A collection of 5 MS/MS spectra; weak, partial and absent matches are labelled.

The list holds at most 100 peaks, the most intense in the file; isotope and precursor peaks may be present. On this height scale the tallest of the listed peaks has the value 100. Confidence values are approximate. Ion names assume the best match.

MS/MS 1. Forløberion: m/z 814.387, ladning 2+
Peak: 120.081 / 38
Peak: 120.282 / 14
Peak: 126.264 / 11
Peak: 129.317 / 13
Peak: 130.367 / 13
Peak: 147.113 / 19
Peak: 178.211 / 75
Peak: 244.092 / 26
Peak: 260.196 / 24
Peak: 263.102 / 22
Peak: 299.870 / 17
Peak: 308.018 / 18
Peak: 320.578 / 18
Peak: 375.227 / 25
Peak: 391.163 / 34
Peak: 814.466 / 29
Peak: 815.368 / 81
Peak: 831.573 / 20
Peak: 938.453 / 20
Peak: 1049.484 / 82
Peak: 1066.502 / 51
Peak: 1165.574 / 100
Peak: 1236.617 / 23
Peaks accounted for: 147.113 is y1, 260.196 is y2, 375.227 is y3, 938.453 is y8, 1066.502 is y9, 1165.574 is y10, 1236.617 is y11, 263.102 is b2, 391.163 is b3, 1049.484 is y9-NH3, 244.092 is DQ internal, 120.081 is immonium F
Peptide: FDQAVQDEAFTDLK isolated at M+1
Probability: 99%
Elemental formula: C72H107N17O26; Cleavages seen: 8 of 13; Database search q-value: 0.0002; Protein match: GILT-like protein 1 isoform X1 (LOC113505547, A0A7E5WTI4); Organism: Trichoplusia ni

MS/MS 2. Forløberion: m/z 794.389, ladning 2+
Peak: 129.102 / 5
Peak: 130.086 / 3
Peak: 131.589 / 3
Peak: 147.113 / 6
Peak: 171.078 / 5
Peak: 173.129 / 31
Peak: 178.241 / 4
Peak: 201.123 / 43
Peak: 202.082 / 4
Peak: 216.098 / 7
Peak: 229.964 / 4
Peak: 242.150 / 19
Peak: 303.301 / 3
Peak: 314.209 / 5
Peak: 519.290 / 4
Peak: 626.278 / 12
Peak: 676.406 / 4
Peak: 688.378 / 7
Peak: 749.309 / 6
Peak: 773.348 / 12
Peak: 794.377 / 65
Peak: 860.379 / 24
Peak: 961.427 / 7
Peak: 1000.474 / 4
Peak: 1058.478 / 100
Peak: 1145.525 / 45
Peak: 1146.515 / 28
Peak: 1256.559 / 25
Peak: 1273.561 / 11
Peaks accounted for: 147.113 is y1, 626.278 is y5, 773.348 is y6, 860.379 is y7, 961.427 is y8, 1058.478 is y9, 1273.561 is y11, 201.123 is b2, 314.209 is b3, 129.102 is y1-H2O, 130.086 is y1-NH3, 173.129 is a2, 216.098 is QS internal, 242.150 is IQ internal
Peptide: SLIQSPTSFNDSYK isolated at M+1
Probability: 99%
Elemental formula: C70H107N17O25; Cleavages seen: 8 of 13; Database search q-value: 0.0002; Protein match: Uncharacterized protein LOC113508998 (LOC113508998, A0A7E5X5J7); Organism: Trichoplusia ni

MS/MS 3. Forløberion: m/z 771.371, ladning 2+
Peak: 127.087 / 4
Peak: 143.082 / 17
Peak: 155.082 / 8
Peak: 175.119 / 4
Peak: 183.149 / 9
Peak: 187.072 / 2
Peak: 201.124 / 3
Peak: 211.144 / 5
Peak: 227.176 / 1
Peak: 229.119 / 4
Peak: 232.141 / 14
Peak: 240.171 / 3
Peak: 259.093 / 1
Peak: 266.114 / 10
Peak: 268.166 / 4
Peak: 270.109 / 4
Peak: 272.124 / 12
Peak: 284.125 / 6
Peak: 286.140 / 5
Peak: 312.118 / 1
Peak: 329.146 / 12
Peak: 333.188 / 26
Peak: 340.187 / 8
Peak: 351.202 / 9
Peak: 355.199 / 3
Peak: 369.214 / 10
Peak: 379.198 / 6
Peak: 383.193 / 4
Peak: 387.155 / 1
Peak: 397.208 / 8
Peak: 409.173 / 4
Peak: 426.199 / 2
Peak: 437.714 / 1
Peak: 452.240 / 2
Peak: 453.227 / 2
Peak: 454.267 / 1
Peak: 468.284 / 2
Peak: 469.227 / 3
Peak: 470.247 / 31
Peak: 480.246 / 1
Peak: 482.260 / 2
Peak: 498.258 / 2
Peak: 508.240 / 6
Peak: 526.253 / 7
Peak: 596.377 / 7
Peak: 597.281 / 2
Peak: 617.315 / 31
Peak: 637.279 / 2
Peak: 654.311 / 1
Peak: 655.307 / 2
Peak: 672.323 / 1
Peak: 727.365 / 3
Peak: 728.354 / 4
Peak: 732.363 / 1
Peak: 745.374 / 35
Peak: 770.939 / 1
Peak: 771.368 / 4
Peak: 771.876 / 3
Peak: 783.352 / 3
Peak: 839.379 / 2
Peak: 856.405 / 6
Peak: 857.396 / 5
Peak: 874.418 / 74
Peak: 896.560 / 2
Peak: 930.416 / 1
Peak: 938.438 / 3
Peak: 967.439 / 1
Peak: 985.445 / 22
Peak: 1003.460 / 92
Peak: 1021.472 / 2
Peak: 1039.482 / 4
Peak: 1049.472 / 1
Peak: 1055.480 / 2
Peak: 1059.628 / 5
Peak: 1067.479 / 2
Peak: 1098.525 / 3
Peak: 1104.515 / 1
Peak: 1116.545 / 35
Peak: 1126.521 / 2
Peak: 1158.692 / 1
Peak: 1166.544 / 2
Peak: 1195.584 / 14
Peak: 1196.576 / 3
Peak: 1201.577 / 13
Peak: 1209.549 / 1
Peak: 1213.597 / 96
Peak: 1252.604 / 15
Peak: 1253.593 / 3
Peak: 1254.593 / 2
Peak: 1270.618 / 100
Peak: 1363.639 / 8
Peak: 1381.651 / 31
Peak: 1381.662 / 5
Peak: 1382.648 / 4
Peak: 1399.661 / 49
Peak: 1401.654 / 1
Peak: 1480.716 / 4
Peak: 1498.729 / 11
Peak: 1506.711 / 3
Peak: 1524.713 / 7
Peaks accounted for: 175.119 is y1, 232.141 is y2, 333.188 is y3, 470.247 is y4, 617.315 is y5, 745.374 is y6, 874.418 is y7, 437.714 is y7++, 1003.460 is y8, 1116.545 is y9, 1213.597 is y10, 1270.618 is y11, 1399.661 is y12, 143.082 is b1, 272.124 is b2, 329.146 is b3, 426.199 is b4, 1209.549 is b10, 452.240 is y4-H2O, 727.365 is y6-H2O, 728.354 is y6-NH3, 856.405 is y7-H2O, 857.396 is y7-NH3, 985.445 is y8-H2O, 1098.525 is y9-H2O, 1195.584 is y10-H2O, 1252.604 is y11-H2O, 1381.651 is y12-H2O, 771.368 is parent++, 127.087 is GP-CO internal, 155.082 is GP internal, 183.149 is PL-CO internal, 187.072 is EG internal, 211.144 is PL internal, 259.093 is EE internal, 266.114 is EGP-H2O internal, 268.166 is GPL internal, 284.125 is EGP internal, 340.187 is PLE internal, 397.208 is EGPL internal, 469.227 is PLEE internal, 771.876 is parent++ 13C, 1382.648 is y12-H2O 13C
Peptide: (+43.01)-VEGPLEEQFHTGR
Probability: 90%
Elemental formula: C66H100N20O23; Cleavages seen: 12 of 12; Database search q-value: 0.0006

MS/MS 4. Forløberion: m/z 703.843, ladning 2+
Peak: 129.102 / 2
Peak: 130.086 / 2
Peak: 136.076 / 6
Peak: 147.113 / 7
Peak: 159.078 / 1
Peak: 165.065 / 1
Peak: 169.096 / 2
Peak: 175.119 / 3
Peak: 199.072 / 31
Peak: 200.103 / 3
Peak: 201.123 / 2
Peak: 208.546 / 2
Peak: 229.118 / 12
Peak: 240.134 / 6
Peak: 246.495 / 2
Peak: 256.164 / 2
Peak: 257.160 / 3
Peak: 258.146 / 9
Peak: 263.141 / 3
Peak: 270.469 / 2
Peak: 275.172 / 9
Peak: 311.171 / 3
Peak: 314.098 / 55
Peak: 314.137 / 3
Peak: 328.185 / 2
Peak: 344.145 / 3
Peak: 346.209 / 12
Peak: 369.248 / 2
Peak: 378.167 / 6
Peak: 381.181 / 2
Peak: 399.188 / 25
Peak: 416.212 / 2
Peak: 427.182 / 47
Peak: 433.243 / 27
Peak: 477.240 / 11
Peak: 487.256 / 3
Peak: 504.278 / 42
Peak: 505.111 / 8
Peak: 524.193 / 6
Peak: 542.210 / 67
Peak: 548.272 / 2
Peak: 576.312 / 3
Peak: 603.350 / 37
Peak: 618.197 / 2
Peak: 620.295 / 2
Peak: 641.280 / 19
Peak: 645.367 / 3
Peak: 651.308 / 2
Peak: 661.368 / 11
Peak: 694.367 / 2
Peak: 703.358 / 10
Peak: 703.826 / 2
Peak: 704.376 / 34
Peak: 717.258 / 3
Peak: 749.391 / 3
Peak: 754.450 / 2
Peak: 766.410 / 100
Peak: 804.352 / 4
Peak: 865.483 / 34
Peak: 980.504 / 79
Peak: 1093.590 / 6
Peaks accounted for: 147.113 is y1, 275.172 is y2, 346.209 is y3, 433.243 is y4, 504.278 is y5, 603.350 is y6, 766.410 is y7, 865.483 is y8, 980.504 is y9, 1093.590 is y10, 199.072 is b2, 314.098 is b3, 427.182 is b4, 542.210 is b5, 641.280 is b6, 804.352 is b7, 129.102 is y1-H2O, 130.086 is y1-NH3, 257.160 is y2-H2O, 258.146 is y2-NH3, 416.212 is y4-NH3, 487.256 is y5-NH3, 749.391 is y7-NH3, 524.193 is b5-H2O, 399.188 is a4, 159.078 is AS internal, 200.103 is AQ internal, 201.123 is DI-CO internal, 229.118 is DI internal, 263.141 is VY internal, 328.185 is IDV internal, 344.145 is DID internal, 378.167 is DVY internal, 136.076 is immonium Y
Peptide: TN(-17.03)DIDVYVASAQK
Probability: 75%

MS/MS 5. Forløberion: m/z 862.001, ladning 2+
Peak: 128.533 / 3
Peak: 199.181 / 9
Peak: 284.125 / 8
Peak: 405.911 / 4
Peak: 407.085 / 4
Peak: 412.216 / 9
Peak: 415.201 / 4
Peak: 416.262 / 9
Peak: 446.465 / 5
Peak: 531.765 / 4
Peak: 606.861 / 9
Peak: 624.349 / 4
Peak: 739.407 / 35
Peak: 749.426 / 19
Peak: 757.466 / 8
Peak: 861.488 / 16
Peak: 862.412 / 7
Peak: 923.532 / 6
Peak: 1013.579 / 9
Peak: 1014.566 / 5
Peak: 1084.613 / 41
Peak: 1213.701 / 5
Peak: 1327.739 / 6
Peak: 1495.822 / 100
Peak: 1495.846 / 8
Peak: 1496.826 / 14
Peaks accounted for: 416.262 is y4, 757.466 is y7, 1013.579 is y9, 1084.613 is y10, 606.861 is y11++, 1327.739 is y12, 1495.822 is y14, 739.407 is y14-H2O++, 199.181 is a2, 284.125 is PAD internal, 1496.826 is y14 13C
Peptide: LLPADKAQQLIDAVAR isolated at M+1
Probability: 90%
Elemental formula: C76H132N22O23; Cleavages seen: 7 of 15; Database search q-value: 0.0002; Protein match: Ectonucleoside triphosphate diphosphohydrolase 5 isoform X1 (LOC113503203, A0A7E5WJK3); Organism: Trichoplusia ni

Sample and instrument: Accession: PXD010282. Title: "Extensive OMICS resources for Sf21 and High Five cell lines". Species in the dataset: Spodoptera frugiperda and Trichoplusia ni. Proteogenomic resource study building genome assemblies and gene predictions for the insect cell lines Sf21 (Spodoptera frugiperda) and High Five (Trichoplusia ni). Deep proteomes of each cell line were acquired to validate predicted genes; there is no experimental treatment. Cleaved with trypsin. Note that fragments of known charge are reported as if singly charged.